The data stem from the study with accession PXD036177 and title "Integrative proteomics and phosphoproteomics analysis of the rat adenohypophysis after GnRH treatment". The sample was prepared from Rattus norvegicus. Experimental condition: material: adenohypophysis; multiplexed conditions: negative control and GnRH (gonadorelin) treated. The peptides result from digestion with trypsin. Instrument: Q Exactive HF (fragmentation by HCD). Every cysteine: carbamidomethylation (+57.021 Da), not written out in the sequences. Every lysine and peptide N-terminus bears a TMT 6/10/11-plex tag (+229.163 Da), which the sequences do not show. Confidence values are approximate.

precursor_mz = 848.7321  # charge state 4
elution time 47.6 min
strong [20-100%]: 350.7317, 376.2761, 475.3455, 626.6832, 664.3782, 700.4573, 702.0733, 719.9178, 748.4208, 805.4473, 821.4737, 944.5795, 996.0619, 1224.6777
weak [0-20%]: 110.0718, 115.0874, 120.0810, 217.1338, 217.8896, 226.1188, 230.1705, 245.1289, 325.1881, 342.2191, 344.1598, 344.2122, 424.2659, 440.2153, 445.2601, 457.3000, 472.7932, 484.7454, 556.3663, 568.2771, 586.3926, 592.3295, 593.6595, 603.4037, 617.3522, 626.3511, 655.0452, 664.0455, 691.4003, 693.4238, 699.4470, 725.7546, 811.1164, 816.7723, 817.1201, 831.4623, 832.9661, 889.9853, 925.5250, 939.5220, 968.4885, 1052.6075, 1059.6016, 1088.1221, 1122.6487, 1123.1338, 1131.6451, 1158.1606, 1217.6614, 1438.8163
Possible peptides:
1) NIVHCDLKPENVLLASADPFPQVK - 0.99
Modifications: only the fixed ones
Formula: C145[13C]12H254N35[15N]3O42S
Monoisotopic mass: 3390.8942 Da
Matched peaks: 700.4573 -> y4; 350.7317 -> y4^2; 626.6832 -> b12^3; 664.3782 -> b13^3; 944.5795 -> y6; 376.2761 -> y1; 719.9178 -> b8^2; 475.3455 -> y2; 1224.6777 -> b18^2; 996.0619 -> b13^2; 702.0733 -> b14^3; 1052.6075 -> b14^2; 593.6595 -> b11^3; 226.1188 -> internal PQ; 217.1338 -> internal PF-28; 939.5220 -> b12^2; 603.4037 -> y3; 230.1705 -> whole tag; 472.7932 -> y6^2; 1088.1221 -> b15^2; 725.7546 -> b15^3; 556.3663 -> b3; 1059.6016 -> y7; 245.1289 -> internal PF; 120.0810 -> imm(F); 889.9853 -> b11^2; 693.4238 -> b4; 344.2122 -> b1; 342.2191 -> y4-17^2; 1131.6451 -> b16^2; 968.4885 -> b6; 457.3000 -> b2; 1123.1338 -> b16-17^2; 110.0718 -> imm(H); 1438.8163 -> b8; 424.2659 -> y5^2; 1158.1606 -> b17-18^2; 440.2153 -> internal PENV; 325.1881 -> internal PQV; 484.7454 -> b6^2; 832.9661 -> b10^2